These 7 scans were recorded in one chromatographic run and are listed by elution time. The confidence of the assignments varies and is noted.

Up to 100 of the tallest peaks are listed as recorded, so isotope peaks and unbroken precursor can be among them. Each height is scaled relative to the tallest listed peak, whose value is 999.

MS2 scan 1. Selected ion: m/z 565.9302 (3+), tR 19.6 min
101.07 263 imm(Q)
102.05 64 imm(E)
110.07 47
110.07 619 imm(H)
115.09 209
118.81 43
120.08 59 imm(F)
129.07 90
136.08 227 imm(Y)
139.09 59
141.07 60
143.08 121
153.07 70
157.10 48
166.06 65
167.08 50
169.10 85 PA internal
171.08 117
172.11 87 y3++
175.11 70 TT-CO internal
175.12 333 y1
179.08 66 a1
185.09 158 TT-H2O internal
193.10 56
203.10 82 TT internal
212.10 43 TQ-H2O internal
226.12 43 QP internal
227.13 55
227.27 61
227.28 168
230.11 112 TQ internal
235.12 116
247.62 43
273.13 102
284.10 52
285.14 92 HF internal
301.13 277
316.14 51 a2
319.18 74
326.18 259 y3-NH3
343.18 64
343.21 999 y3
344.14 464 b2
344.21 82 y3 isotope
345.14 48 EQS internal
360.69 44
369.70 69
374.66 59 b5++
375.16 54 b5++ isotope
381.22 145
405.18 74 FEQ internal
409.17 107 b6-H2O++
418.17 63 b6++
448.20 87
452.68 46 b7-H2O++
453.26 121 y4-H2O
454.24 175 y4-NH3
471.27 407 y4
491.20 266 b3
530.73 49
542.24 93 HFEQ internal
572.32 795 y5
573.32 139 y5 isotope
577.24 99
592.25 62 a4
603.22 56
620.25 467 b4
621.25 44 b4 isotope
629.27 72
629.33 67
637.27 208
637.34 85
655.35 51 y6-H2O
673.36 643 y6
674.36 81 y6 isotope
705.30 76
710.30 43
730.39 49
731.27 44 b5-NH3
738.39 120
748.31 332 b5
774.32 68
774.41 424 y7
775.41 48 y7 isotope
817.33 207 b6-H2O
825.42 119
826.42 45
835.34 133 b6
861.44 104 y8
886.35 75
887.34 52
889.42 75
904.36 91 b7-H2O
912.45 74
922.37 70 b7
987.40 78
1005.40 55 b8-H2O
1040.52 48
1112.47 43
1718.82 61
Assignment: (+43.01)-YHFEQSSTTTQPAR
Probability correct: 55%
Precursor neutral mass: 1694.769 Da

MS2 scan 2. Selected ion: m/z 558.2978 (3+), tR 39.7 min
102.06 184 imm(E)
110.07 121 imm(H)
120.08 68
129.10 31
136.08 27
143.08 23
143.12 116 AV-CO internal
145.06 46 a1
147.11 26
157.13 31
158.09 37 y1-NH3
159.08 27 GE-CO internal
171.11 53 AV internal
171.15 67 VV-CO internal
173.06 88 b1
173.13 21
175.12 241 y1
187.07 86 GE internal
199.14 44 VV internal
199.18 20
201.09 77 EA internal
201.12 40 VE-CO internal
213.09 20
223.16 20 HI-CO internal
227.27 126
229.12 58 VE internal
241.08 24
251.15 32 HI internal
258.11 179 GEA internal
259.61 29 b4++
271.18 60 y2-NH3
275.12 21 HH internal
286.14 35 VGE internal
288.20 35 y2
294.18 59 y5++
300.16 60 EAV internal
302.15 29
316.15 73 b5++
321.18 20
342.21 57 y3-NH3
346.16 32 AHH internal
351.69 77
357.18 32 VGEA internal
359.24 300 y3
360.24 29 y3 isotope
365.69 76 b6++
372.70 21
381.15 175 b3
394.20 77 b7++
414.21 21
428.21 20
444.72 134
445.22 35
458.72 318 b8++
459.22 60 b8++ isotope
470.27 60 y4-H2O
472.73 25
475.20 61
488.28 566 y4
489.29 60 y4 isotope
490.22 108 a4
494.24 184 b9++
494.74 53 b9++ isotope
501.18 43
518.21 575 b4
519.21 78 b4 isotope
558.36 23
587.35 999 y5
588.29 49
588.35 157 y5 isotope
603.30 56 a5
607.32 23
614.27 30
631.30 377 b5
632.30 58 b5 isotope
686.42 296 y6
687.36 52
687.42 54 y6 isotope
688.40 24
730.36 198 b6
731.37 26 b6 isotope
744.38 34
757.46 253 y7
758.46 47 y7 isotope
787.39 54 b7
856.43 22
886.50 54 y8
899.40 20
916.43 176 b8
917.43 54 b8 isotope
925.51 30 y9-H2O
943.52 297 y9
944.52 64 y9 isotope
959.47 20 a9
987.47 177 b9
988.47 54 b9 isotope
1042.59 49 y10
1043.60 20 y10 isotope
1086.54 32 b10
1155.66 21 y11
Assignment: (+43.01)-EAHHIVGEAVVEAIR
Probability correct: 90%
Error: +1.4 ppm
Bond coverage: 13 of 14
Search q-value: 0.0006
Precursor neutral mass: 1671.872 Da
Order not fixed by the main ion series: A2-H3

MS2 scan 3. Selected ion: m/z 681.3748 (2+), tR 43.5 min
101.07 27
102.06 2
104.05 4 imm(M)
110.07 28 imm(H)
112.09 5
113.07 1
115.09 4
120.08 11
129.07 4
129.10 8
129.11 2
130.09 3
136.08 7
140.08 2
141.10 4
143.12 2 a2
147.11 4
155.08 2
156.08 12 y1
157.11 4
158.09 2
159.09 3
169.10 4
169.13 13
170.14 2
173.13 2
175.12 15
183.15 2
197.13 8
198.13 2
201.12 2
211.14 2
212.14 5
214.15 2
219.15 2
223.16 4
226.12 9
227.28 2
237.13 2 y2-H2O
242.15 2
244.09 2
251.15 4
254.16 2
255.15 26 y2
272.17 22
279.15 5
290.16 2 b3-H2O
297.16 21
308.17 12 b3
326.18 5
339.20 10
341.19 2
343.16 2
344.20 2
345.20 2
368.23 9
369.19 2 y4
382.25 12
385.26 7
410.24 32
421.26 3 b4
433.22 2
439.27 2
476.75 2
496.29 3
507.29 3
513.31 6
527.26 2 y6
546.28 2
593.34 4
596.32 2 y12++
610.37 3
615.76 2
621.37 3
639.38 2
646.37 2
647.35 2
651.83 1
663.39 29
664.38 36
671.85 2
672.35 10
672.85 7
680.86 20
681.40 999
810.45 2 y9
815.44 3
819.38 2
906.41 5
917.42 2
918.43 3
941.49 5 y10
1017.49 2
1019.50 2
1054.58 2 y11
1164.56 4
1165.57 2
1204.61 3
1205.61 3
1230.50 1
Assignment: AVHIMGLLSAGGVH
Probability correct: 99%
Error: +4.8 ppm
Bond coverage: 8 of 13
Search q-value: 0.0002
Precursor neutral mass: 1360.735 Da
Termini: one end was not made by the enzyme
Order not fixed by the main ion series: A1-V2, G6-L8, S9-A10

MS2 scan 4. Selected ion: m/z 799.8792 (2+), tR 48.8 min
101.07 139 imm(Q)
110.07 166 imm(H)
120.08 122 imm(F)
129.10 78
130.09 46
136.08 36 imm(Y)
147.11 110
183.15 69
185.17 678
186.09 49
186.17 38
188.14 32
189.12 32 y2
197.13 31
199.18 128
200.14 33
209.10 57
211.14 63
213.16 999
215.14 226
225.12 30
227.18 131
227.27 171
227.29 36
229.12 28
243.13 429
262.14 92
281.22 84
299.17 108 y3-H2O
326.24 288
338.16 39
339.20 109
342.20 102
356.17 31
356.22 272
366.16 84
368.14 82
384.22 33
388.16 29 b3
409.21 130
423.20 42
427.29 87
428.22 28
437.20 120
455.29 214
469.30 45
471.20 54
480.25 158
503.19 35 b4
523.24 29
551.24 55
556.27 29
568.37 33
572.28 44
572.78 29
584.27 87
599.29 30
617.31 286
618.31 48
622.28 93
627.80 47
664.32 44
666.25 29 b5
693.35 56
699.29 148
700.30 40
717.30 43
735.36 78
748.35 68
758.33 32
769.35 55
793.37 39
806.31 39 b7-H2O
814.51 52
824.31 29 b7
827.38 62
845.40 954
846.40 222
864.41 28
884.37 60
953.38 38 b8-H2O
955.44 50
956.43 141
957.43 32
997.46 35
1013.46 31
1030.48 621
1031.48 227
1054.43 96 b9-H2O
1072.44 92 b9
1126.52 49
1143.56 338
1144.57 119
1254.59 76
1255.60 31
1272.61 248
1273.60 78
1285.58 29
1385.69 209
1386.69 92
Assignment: SYHDYGTFTPLQVA
Probability correct: 90%
Error: +1.6 ppm
Bond coverage: 6 of 13
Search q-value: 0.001
Precursor neutral mass: 1597.744 Da
Termini: one end was not made by the enzyme
Order not fixed by the main ion series: S1-H3, G6-T7, F8-T9, P10-Q12, V13-A14

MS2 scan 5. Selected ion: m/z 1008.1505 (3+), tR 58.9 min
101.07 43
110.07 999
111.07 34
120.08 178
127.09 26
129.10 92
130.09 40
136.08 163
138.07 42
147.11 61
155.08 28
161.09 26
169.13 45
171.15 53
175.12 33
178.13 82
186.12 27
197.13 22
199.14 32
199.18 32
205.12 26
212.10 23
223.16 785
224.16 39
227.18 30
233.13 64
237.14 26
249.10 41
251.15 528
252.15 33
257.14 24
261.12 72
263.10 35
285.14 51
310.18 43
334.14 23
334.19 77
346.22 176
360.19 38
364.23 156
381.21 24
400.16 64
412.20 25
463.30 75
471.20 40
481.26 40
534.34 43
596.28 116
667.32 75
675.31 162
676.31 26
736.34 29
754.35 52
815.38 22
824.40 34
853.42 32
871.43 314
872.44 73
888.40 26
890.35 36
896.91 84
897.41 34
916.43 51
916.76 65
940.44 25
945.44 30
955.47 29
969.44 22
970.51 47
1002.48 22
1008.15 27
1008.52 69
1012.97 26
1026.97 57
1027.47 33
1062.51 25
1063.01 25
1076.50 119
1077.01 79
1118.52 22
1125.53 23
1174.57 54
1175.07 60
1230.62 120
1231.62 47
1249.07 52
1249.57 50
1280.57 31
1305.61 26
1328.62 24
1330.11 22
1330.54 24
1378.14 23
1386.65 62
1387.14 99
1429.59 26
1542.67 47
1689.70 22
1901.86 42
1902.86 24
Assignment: no confident match
Precursor neutral mass: 3021.430 Da

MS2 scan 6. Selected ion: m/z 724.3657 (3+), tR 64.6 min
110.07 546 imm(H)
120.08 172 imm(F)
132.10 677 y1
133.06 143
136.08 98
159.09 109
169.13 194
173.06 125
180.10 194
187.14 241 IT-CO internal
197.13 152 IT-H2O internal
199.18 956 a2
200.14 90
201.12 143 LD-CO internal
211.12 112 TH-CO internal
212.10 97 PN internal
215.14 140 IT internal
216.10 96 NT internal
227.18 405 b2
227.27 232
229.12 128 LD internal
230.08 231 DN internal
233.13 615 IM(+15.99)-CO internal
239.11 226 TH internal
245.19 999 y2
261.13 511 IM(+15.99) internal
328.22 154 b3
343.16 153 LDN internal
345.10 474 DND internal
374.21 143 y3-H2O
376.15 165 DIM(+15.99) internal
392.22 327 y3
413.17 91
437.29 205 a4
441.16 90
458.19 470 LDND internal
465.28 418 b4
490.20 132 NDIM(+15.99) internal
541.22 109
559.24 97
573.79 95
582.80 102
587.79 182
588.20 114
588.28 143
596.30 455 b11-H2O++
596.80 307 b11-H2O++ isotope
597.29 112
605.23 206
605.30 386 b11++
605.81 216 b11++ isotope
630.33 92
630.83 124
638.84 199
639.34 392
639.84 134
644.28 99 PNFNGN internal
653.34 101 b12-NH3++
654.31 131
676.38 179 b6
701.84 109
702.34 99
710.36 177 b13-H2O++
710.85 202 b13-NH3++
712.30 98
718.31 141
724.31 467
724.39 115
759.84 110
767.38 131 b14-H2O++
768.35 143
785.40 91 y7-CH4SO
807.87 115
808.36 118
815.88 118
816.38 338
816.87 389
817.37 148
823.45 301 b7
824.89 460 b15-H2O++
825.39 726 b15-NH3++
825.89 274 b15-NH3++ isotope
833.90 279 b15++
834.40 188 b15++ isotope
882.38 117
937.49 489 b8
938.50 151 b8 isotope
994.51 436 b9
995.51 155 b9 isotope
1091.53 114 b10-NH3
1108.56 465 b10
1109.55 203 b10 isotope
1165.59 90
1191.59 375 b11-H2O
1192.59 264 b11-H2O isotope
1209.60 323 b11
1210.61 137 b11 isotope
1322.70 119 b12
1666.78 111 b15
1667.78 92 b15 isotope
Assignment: IITHPNFNGNTLDNDIM(+15.99)LI
Probability correct: 99%
Error: +1.1 ppm
Bond coverage: 14 of 18
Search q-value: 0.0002
Precursor neutral mass: 2170.075 Da
Termini: one end was not made by the enzyme
Order not fixed by the main ion series: P5-N6, D13-D15

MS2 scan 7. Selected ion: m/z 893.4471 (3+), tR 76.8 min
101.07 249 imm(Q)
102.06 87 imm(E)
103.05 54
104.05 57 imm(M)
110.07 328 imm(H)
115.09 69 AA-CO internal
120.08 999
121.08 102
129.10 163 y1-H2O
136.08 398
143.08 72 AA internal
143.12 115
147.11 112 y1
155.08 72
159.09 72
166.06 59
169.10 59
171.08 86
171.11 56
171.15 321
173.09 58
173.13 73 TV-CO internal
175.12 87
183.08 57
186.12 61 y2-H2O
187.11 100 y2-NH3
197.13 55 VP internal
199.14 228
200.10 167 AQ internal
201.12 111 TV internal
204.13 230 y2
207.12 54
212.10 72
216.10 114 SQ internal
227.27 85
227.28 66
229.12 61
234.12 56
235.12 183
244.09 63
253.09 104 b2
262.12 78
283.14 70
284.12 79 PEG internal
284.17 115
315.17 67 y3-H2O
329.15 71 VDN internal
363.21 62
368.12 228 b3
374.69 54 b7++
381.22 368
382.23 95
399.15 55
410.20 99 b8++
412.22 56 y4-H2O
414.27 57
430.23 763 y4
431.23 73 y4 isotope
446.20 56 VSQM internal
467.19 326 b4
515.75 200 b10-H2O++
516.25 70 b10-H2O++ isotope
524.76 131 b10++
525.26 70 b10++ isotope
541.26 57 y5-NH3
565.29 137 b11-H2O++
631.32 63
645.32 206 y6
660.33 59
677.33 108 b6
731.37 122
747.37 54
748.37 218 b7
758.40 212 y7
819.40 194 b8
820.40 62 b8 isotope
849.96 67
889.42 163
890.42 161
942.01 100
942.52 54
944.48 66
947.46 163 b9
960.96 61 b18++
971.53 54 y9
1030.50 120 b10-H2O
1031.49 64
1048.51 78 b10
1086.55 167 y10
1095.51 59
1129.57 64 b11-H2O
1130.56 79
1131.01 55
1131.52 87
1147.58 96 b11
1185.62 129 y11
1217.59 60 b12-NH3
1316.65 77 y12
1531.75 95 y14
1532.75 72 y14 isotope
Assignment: DHDVPLAAQTVSQMVDNVLSQPEGK
Probability correct: 99%
Error: +6.6 ppm
Bond coverage: 18 of 24
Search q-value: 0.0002
Precursor neutral mass: 2677.319 Da
Termini: one end was not made by the enzyme
Order not fixed by the main ion series: D1-H2, P5-L6, S12-Q13, N17-V18, S20-Q21, P22-E23

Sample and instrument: Enzyme: trypsin. Spectra were acquired by HCD fragmentation.